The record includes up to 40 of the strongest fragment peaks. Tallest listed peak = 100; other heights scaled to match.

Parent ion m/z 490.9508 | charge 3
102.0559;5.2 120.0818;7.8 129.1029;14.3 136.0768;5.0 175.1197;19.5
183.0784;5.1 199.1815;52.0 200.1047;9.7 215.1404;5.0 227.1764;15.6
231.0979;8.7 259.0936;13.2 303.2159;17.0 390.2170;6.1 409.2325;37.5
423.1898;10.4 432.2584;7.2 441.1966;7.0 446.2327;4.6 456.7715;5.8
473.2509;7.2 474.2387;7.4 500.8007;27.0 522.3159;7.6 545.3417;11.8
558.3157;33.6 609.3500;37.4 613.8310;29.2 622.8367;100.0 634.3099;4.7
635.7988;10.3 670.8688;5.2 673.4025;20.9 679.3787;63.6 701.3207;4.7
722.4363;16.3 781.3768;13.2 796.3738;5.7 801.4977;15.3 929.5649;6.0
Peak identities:
102.06	immonium E
175.12	y1
199.18	a2
200.10	internal AQ
227.18	b2
303.22	y2
432.26	y3
456.77	y7-NH3++
500.80	y8++
545.34	y4
558.32	y9++
613.83	y10-H2O++
622.84	y10++
670.87	y11-NH3++
673.40	y5
679.38	y11++
801.50	y6
929.56	y7
Ranking:
* LLEDAQKQLEKR 0.99
Calculated mass: 1469.8202 Da; Precursor mass error: +7.0 ppm; Intensity explained: 65%; Observed mass: 1469.831 Da

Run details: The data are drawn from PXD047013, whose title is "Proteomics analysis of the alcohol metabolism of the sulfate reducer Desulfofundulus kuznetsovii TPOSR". Organism of origin: Desulfofundulus sp. TPOSR. Enzymatic digestion was performed using trypsin. Data were collected with HCD fragmentation on Orbitrap Exploris 480.